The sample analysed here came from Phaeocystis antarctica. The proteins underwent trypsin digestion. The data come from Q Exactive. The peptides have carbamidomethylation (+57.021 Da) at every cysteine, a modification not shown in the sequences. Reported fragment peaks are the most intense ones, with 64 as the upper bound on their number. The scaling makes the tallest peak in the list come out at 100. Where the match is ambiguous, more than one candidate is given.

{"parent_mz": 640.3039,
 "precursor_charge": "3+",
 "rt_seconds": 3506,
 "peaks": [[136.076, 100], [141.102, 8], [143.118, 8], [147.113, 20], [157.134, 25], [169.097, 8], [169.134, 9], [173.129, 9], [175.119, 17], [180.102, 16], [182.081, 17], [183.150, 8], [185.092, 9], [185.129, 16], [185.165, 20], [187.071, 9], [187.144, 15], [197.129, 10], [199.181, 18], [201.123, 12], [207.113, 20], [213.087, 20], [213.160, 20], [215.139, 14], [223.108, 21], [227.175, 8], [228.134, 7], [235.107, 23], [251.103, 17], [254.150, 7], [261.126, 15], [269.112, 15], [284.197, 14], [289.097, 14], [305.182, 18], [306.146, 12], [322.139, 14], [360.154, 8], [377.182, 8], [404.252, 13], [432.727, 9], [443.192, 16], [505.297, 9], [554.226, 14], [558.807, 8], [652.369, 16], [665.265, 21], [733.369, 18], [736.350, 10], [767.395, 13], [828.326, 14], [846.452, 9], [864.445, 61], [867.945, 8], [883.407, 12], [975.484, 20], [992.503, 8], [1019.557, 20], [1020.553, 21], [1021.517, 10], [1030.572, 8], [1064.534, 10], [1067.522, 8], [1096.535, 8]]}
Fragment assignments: 147.113 = y(1) +K; 305.182 = y(3) +SA; 404.252 = y(4) +V; 505.297 = y(5) +T; 652.369 = y(6) +F; 767.395 = y(7) +D; 864.445 = y(8) +P; 432.727 = y(8)^2; 992.503 = y(9) +Q; 235.107 = b(2) +YA; 306.146 = b(3) +A; 377.182 = b(4) +A; 665.265 = b(6) +CQ; 828.326 = b(7) +Y; 201.123 = y(2)-NH3; 975.484 = y(9)-NH3; 207.113 = a(2); 185.092 = int(PD-CO); 213.087 = int(PD); 228.134 = int(VQ); 289.097 = int(CQ); 360.154 = int(PDF); 136.076 = immonium Y
Best candidate: YAAACQYVQPDFTVSAK
Estimated confidence: 99%
Close rivals: none found
PTMs: only the fixed ones
Elemental formula: C86H127N21O27S
Theoretical neutral mass: 1917.8931 Da
Bonds covered: 13 of 16
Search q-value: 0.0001
Precursor neutral mass: 1917.890 Da